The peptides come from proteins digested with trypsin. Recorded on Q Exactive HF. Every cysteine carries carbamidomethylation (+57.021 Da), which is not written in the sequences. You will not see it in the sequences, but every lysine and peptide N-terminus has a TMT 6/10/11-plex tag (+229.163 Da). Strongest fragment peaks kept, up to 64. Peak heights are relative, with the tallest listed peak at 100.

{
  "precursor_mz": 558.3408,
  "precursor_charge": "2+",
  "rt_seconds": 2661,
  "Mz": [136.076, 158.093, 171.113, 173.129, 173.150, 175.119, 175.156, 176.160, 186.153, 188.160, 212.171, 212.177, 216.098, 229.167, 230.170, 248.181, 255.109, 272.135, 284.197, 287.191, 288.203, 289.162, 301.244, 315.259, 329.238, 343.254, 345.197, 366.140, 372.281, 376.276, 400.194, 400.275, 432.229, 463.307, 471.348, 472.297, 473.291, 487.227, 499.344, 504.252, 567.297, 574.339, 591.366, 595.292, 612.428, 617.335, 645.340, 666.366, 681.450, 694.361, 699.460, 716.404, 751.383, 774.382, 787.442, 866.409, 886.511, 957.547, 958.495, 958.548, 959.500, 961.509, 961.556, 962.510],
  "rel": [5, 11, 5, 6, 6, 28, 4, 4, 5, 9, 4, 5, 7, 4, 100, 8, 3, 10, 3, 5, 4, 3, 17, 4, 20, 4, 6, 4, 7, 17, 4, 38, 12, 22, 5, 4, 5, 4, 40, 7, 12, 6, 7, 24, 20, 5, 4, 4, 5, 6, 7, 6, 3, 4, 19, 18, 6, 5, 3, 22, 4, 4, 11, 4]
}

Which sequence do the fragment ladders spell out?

The neutral mass is 1114.667 Da for the 2+ precursor at m/z 558.3408.

From the C-terminus, the y series, with water plus one proton (19.018) as its origin:
y1 175.119: +156.101 = R
y2 289.162: +114.043 = N
y4 504.252: +215.090 = maybe N + T, or Q + S; order not shown
y5 617.335: +113.083 = L/I
y6 716.404: +99.069 = V
y7 787.442: +71.038 = A
What is left from the last y ion to MH+: 328.23 = V with the terminal +229.16

b ladder from the N-terminus, baseline proton = 1.007:
b1 329.238: +328.231 = V with the terminal +229.16
b2 400.275: +71.037 = A
b3 499.344: +99.069 = V
b4 612.428: +113.084 = L/I
b5 699.460: +87.032 = S
Mass difference, last b ion to MH+ minus H2O: 398.20 = an unread stretch

Between the cleavages of b 699.460 and y 289.162, by the precursor mass: 128.06 = Q

Peptide match VAVLSQNR; calc. mass 1114.666 Da. The masses do not tell L from I, so that choice is not read from the ladders.

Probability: 99%
Annotation:
158.093  y(1)-17
175.119  y(1)
230.170  intact tag
272.135  y(2)-17
284.197  int. AVL
289.162  y(2)
301.244  a(1)
329.238  b(1)
372.281  a(2)
400.194  y(3)-17
400.275  b(2)
471.348  a(3)
487.227  y(4)-17
499.344  b(3)
504.252  y(4)
612.428  b(4)
617.335  y(5)
681.450  b(5)-18
699.460  b(5)
716.404  y(6)
787.442  y(7)